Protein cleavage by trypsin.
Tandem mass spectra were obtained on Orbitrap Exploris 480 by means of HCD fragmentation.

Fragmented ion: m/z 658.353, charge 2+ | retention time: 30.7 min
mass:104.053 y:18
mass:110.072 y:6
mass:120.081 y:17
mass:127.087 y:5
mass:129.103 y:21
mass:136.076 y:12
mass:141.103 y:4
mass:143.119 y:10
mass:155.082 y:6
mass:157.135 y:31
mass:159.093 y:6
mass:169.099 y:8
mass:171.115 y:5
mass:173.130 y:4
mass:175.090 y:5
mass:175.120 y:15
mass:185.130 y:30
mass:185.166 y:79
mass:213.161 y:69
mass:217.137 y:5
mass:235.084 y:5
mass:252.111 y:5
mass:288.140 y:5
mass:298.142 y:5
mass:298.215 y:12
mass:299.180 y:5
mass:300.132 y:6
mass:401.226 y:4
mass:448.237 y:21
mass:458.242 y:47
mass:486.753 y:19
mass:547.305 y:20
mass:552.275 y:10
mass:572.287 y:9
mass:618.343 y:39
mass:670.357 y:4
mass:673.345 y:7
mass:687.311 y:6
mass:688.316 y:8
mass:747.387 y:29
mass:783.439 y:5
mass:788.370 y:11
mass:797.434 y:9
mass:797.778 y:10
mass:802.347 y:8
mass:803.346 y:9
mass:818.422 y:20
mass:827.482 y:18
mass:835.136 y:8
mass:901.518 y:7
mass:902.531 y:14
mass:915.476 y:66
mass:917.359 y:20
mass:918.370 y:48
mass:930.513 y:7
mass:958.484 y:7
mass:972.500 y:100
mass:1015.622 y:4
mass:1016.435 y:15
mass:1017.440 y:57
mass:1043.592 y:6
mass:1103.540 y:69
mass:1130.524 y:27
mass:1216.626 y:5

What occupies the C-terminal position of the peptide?
Arginine (R)

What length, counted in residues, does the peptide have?
13 residues long.

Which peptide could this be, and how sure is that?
{"VLMGPAEAVAMAR": "99%"}

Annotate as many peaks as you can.
imm(M) 104.05
GP-CO internal 127.09
PA-CO internal 141.10
AV-CO internal 143.12
GP internal 155.08
PA internal 169.10
AV internal 171.12
y1 175.12
a2 185.17
b2 213.16
PAE internal 298.14
b4 401.23
y4 448.24
y9 2+ 458.24
y10 2+ 486.75
y5 547.31
y11 2+ 552.28
y6 618.34
y7 747.39
y8 818.42
y9 915.48
y10 972.50
y11 1103.54
y12 1216.63
Looks chimeric with: ALIVDDDFYSR, 2+, precursor 657.33. Ions: b2 185.13, b3 298.22, y4 572.29, y5 687.31, y6 802.35, y8 1016.44